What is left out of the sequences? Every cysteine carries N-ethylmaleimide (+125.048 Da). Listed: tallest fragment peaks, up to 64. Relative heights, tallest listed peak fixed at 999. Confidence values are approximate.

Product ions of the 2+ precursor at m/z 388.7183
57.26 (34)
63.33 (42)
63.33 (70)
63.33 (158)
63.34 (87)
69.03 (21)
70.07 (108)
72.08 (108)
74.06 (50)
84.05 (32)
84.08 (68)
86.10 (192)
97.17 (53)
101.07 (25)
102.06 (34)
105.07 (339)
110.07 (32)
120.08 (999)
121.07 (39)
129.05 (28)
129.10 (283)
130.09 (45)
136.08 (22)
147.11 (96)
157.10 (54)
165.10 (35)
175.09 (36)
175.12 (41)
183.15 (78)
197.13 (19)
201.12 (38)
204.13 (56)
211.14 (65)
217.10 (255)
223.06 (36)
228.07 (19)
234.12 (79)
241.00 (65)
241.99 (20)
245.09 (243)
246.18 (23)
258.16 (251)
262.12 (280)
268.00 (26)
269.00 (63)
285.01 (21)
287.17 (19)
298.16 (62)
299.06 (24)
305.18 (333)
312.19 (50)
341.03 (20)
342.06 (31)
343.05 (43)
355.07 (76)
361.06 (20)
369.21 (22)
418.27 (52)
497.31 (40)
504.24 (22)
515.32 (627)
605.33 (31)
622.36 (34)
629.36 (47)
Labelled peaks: 147.11 is y1; 204.13 is y2; 305.18 is y3; 418.27 is y4; 515.32 is y5; 258.16 is y5++; 629.36 is y6; 262.12 is b2; 129.10 is y1-H2O; 130.09 is y1-NH3; 287.17 is y3-H2O; 201.12 is y4-NH3++; 497.31 is y5-H2O; 245.09 is b2-NH3; 234.12 is a2; 183.15 is PI-CO internal; 211.14 is PI internal; 312.19 is PIT internal; 369.21 is PITG internal; 70.07 is immonium P; 74.06 is immonium T; 84.08 is immonium K-NH3; 86.10 is immonium L/I; 120.08 is immonium F
ID: FNPITGK
Confidence: 99%
PTMs: none | Monoisotopic mass: 775.4228 Da | Matched intensity: 65% | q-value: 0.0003 | Order not shown by the fragments: none

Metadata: Origin (species): Drosophila melanogaster. Experimental condition: strain: S2R+; material: cells; genotype: control knockdown (lacZ dsRNA). The peptides result from digestion with trypsin. Acquired on Q Exactive Plus with HCD.